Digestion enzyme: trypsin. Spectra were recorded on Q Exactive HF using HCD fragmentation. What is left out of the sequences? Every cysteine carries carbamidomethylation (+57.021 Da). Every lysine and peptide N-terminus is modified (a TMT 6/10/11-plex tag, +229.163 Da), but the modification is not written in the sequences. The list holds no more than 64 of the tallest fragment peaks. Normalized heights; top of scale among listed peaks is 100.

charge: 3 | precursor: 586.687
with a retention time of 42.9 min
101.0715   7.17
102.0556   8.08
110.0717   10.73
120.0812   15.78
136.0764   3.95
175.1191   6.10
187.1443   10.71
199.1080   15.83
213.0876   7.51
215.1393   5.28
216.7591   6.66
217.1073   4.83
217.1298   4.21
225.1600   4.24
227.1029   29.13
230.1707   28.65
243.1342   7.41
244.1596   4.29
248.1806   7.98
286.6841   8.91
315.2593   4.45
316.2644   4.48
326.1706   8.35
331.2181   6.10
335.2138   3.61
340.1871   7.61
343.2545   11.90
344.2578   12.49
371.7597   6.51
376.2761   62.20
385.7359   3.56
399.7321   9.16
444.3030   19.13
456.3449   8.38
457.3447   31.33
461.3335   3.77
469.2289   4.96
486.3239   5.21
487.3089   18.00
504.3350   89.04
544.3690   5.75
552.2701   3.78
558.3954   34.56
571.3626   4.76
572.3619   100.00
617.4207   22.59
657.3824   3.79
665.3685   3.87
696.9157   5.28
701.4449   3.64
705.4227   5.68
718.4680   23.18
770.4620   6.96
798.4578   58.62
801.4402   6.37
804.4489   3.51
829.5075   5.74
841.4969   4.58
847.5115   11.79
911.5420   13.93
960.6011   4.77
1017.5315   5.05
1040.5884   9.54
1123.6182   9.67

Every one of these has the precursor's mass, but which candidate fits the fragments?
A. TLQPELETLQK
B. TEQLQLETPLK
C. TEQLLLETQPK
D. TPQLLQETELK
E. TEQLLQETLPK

Candidate A: TLQPELETLQK.

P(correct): 0.99
Fragment assignments:
y1 376.2761
y2 504.3350
y3 617.4207
y4 718.4680
y5 847.5115
y6 960.6011
b1 331.2181
b2 444.3030
b3 572.3619
b5 798.4578
b6 911.5420
b7 1040.5884
y2-H2O 486.3239
y2-NH3 487.3089
y2-NH3(2+) 244.1596
y4-NH3 701.4449
y5-H2O 829.5075
b8-H2O 1123.6182
a3 544.3690
a5 770.4620
internal TL-CO 187.1443
internal PE-CO 199.1080
internal TL 215.1393
internal PE 227.1029
internal EL 243.1342
internal PEL 340.1871
internal PELE 469.2289
imm. Q 101.0715
imm. E 102.0556
tag ion 230.1707